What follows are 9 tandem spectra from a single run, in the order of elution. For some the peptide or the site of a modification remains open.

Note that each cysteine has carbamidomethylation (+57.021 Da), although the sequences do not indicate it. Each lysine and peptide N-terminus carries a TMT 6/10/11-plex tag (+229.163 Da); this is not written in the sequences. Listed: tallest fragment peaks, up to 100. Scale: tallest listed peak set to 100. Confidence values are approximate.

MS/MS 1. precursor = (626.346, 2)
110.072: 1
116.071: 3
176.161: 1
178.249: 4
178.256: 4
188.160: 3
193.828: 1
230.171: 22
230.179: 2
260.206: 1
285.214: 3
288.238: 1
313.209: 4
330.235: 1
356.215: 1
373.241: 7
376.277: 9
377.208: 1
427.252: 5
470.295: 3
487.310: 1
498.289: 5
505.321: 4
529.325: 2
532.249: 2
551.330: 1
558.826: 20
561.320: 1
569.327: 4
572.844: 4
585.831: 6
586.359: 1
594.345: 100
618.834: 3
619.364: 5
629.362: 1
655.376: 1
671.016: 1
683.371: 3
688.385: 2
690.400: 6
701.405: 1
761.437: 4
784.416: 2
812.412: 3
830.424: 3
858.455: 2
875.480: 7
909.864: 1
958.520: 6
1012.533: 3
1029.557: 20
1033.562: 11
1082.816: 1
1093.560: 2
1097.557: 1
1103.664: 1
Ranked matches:
1) M[Oxidation]NAANEK, 0.90
PTMs: oxidation on M1
Bonds covered: 6 of 6
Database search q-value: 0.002
Observed mass: 1250.677 Da
Peak identities: 230.171 intact tag, 376.277 y1, 377.208 b1, 427.252 b2-CH4SO, 487.310 y2-H2O, 498.289 b3-CH4SO, 505.321 y2, 569.327 b4-CH4SO, 594.345 p-CH4SO 2+, 619.364 y3, 683.371 b5-CH4SO, 690.400 y4, 761.437 y5, 812.412 b6-CH4SO, 858.455 y6-NH3, 875.480 y6

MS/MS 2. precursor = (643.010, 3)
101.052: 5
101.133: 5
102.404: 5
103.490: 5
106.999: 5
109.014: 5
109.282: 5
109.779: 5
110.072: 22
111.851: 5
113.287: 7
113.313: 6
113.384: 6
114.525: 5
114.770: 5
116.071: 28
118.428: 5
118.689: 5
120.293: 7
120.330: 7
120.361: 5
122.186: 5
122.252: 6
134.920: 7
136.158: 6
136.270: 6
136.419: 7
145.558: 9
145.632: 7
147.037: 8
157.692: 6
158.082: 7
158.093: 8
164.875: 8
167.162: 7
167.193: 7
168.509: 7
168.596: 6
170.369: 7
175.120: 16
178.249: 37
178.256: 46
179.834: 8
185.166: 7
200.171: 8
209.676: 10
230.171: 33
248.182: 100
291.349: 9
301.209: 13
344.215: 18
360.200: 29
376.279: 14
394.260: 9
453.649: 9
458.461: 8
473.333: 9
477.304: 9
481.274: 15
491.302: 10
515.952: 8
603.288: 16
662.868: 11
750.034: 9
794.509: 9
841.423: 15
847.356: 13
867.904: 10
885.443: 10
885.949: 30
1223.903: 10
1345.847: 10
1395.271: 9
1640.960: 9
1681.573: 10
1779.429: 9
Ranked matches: no confident match
Observed mass: 1926.008 Da

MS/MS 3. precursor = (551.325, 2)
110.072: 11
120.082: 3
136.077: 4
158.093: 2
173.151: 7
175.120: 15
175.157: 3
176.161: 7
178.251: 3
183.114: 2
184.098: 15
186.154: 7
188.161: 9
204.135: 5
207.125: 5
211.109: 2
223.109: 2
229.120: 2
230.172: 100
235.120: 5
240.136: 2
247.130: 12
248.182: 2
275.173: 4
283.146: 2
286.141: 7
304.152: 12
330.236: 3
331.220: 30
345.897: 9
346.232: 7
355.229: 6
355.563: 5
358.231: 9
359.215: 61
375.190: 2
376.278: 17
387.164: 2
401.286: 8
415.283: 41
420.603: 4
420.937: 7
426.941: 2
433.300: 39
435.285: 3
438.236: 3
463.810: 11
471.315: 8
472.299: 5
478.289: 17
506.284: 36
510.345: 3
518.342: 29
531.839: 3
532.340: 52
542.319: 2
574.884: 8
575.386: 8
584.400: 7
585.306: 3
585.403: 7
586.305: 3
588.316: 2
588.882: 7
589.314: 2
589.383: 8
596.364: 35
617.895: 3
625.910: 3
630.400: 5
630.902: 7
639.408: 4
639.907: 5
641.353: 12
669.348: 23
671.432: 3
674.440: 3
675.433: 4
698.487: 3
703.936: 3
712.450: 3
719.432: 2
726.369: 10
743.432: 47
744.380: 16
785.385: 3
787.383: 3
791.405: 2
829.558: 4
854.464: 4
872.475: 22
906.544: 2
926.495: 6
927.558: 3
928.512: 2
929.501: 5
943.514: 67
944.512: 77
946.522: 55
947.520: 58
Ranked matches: unassigned
Observed mass: 1100.635 Da

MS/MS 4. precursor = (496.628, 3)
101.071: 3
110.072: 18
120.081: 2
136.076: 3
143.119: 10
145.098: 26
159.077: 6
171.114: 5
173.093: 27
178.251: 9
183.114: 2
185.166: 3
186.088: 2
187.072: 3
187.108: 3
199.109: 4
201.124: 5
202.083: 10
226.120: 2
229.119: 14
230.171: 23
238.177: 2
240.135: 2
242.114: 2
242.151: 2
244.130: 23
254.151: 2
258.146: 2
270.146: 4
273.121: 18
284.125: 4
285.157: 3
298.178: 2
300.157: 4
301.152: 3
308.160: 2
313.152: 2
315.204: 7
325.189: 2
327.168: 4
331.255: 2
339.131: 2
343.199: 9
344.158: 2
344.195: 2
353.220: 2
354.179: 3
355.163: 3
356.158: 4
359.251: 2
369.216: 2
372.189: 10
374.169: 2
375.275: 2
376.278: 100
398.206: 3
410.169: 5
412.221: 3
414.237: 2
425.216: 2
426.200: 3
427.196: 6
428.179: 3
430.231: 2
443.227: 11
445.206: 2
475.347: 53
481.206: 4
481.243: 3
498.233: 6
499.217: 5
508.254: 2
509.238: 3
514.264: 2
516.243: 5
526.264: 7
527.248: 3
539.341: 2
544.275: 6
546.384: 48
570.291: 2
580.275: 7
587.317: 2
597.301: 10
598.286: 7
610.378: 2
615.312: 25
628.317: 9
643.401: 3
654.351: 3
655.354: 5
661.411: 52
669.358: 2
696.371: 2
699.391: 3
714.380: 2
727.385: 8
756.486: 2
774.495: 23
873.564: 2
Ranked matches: no confident match
Observed mass: 1486.862 Da

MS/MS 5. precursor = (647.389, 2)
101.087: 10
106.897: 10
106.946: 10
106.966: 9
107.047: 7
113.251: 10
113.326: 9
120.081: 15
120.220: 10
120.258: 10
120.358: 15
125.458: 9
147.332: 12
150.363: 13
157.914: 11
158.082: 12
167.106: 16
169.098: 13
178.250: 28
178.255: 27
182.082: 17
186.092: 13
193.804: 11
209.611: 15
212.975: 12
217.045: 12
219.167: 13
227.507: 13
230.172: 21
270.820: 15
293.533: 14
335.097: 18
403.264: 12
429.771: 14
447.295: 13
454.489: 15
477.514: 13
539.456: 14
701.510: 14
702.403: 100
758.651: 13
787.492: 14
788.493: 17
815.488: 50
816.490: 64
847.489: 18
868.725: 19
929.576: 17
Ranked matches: no confident match
Observed mass: 1292.763 Da

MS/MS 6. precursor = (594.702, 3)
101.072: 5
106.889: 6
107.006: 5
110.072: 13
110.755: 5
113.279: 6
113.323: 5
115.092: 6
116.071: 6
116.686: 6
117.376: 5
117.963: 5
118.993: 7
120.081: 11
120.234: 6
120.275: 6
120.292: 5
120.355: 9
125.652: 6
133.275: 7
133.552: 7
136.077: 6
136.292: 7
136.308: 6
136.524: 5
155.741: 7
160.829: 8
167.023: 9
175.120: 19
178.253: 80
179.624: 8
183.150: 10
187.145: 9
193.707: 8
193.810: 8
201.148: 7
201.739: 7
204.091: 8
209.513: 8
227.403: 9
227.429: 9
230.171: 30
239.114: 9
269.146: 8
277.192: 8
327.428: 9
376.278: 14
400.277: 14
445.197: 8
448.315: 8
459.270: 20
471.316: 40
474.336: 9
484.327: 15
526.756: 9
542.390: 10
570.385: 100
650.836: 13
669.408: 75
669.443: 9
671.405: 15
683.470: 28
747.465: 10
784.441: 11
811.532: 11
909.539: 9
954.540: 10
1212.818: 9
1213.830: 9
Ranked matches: no confident match
Observed mass: 1781.084 Da

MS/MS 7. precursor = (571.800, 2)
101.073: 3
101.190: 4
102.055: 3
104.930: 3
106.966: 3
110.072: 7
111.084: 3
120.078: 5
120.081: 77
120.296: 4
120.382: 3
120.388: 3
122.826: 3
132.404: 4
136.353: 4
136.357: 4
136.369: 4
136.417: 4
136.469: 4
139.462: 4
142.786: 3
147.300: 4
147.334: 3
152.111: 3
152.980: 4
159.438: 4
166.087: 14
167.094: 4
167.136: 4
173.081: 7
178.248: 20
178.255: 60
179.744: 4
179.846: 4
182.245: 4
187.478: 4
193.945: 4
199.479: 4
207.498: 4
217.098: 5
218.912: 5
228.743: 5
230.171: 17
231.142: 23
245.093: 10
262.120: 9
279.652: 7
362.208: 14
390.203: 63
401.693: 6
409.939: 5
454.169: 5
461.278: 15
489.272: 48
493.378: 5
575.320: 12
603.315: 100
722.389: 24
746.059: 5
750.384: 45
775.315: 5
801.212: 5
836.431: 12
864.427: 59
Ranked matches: no peptide assigned
Observed mass: 1141.585 Da

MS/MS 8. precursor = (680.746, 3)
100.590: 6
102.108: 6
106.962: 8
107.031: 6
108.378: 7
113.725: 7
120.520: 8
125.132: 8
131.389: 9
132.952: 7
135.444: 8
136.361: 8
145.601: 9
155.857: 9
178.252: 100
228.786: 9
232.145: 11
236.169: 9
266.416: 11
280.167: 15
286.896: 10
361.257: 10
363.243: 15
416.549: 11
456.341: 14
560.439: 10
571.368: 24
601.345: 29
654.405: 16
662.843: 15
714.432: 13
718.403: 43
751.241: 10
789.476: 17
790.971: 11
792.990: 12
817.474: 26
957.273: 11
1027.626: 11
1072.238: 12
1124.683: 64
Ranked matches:
1) LIDM[Oxidation]VVPSLILGQAIGR, 0.95
PTMs: oxidation on M4
Bonds covered: 8 of 16
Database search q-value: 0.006
Observed mass: 2039.216 Da
Peak identities: 456.341 b2, 571.368 b3, 601.345 y6, 654.405 b4-CH4SO, 714.432 y7, 718.403 b4, 789.476 a5, 817.474 b5, 1027.626 y10, 1124.683 y11

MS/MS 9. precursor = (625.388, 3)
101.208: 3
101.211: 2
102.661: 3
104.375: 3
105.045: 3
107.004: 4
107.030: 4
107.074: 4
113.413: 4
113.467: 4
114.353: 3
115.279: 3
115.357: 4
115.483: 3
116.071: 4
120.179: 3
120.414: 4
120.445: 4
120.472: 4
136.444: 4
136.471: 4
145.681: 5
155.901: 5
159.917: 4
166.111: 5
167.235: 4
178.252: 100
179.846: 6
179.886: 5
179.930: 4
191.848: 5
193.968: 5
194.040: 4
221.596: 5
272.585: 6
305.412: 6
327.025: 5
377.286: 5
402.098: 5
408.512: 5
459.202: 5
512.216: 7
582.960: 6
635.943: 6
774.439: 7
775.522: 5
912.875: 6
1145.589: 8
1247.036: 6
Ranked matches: none found
Observed mass: 1873.142 Da

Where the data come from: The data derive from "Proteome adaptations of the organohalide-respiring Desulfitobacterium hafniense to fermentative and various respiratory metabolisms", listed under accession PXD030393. The sample analysed here came from Desulfitobacterium hafniense DCB-2. Sample details: strain: DCB-2; material: cells; extract: OFF-Gel peptide fraction; fraction: 05. The protein sample was treated with trypsin for digestion. The instrument was Orbitrap Fusion Lumos, and the fragmentation method was HCD.